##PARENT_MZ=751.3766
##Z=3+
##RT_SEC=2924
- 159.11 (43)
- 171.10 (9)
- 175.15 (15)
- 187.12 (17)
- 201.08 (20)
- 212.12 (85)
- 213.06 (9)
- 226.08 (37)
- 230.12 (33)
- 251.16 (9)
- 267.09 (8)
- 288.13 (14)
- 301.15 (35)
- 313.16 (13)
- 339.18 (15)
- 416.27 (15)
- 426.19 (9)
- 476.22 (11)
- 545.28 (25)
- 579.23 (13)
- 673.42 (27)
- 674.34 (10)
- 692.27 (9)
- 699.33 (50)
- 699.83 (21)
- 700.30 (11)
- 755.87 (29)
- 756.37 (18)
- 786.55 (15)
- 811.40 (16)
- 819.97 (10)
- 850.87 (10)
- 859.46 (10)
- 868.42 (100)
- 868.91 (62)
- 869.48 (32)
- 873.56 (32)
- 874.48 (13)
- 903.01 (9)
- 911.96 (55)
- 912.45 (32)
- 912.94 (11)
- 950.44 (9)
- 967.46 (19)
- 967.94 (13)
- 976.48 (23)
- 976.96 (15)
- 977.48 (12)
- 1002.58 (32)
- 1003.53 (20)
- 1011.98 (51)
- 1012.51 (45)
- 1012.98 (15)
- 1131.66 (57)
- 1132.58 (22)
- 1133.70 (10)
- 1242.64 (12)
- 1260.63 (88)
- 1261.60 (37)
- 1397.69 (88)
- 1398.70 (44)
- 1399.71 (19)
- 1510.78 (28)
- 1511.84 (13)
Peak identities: {"y1 +R": 175.15, "y2 +L": 288.13, "y3 +Q": 416.27, "y4 +E": 545.28, "y5 +K": 673.42, "y6 +L": 786.55, "y7 +S": 873.56, "y8 +E": 1002.58, "y9 +E": 1131.66, "y10 +E": 1260.63, "y11 +H": 1397.69, "y11^2": 699.33, "y12 +L": 1510.78, "y12^2": 755.87, "y13^2 +Q": 819.97, "y14^2 +P": 868.42, "y15^2 +S": 911.96, "y16^2 +E": 976.48, "y17^2 +A": 1011.98, "b2 +[Carbamyl]-SV": 230.12, "b3 +A": 301.15, "y10-H2O": 1242.64, "y14-H2O^2": 859.46, "y15-H2O^2": 903.01, "y16-H2O^2": 967.46, "b2-H2O": 212.12, "y13-NH3^2 or y13-H2O^2": 811.40, "y5+i": 674.34, "y7+i": 874.48, "y8+i": 1003.53, "y9+i": 1132.58, "y10+i": 1261.60, "y11+i": 1398.70, "y12+i": 1511.84}
ID: [Carbamyl]-SVAESPQLHEEESLKEQLR
Conf.: highly likely, 85%
Other contenders: anything else [less likely, 15%]
Mods: carbamylation on the N-terminus
Precursor mass error: -0.0 ppm
Matched intensity: 67%
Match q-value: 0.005
Order taken from the database: S1-V2

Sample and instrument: The digestion used trypsin. Fragmentation used: HCD. Fragment m/z values are accurate only to about 0.5.